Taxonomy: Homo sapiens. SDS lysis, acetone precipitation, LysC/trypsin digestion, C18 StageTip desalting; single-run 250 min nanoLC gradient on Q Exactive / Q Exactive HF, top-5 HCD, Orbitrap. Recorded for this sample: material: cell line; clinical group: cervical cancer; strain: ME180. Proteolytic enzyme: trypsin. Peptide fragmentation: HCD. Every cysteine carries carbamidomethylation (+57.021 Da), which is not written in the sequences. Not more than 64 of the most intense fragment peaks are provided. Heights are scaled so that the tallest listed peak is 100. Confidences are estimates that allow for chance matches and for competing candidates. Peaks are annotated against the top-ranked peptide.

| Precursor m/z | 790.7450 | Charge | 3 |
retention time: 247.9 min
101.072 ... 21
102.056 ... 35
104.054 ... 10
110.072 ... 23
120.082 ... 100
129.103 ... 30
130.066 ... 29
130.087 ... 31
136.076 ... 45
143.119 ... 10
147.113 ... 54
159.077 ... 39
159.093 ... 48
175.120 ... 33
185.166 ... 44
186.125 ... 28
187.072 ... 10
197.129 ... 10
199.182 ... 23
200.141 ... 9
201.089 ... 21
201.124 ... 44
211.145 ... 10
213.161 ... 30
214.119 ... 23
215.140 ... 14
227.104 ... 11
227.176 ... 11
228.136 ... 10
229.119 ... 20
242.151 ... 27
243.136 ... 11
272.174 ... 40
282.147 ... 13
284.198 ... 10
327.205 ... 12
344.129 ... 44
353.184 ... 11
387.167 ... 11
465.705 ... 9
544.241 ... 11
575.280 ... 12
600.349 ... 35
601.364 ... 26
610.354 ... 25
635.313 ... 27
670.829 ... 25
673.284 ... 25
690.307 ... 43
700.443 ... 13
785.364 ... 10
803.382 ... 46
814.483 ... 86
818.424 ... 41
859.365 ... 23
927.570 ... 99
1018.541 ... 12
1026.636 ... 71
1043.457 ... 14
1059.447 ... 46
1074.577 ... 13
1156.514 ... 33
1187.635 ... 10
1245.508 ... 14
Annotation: y1 +K 147.113 | y5 601.364 | y6 +V 700.443 | y7 +N 814.483 | y8 +I 927.570 | y9 +V 1026.636 | b2 +DA 187.072 | b8 859.365 | b11 +WAE 1245.508 | y1-18 129.103 | y1-17 130.087 | a2 159.077 | internal VIN 327.205 | internal PMD 344.129 | internal EWA 387.167 | immonium E 102.056 | immonium M 104.054 | immonium W 159.093
Proposed sequence: DAPMDSIEWAEVVINVNNILK - 0.90
Modified residues: none
Calculated monoisotopic mass: 2369.1937 Da
Precursor error: +8.2 ppm
Explained intensity: 37%
Protein's organism: Homo sapiens
Residues the ladder does not order: D1-A2, P3-E8, W9-E11, N17-L20